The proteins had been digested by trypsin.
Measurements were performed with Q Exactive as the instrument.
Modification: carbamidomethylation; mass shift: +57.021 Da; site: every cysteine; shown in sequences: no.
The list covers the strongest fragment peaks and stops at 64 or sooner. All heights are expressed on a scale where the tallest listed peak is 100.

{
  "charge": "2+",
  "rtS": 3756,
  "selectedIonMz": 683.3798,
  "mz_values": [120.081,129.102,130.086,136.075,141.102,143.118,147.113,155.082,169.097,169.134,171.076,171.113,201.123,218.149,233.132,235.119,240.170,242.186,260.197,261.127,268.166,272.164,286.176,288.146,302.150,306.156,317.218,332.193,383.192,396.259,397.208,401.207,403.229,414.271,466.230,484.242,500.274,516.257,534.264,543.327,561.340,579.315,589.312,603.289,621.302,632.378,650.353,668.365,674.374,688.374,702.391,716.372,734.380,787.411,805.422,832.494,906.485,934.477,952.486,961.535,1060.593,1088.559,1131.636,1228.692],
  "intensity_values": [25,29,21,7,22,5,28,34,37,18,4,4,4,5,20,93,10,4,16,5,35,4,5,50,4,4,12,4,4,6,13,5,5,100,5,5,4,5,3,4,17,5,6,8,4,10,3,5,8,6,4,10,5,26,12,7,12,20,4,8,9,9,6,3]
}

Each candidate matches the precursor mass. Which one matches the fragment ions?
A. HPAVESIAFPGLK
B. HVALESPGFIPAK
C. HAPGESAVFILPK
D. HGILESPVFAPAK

A, that is, HPAVESIAFPGLK. In terms of matched b and y ions, the counts are 18 for A, 5 for B, 4 for C and 5 for D.

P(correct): 0.99
Annotation:
- immonium F, 120.081
- y1-H2O, 129.102
- y1-NH3, 130.086
- int PA-CO, 141.102
- int AV-CO, 143.118
- y1, 147.113
- int PG, 155.082
- int PA, 169.097
- int AV, 171.113
- int SI, 201.123
- b2, 235.119
- y2-H2O, 242.186
- y2, 260.197
- int PAV, 268.166
- b3-H2O, 288.146
- b6-H2O^2+, 302.150
- b3, 306.156
- y3, 317.218
- y4-H2O, 396.259
- int PAVE, 397.208
- y4, 414.271
- int PAVES, 484.242
- b5-H2O, 516.257
- b5, 534.264
- y5, 561.340
- b6-H2O, 603.289
- b6, 621.302
- y6, 632.378
- prec-H2O^2+, 674.374
- b7-H2O, 716.372
- b7, 734.380
- b8-H2O, 787.411
- b8, 805.422
- y8, 832.494
- b9-H2O, 934.477
- b9, 952.486
- y9, 961.535
- y10, 1060.593
- b11-H2O, 1088.559
- y11, 1131.636
- y12, 1228.692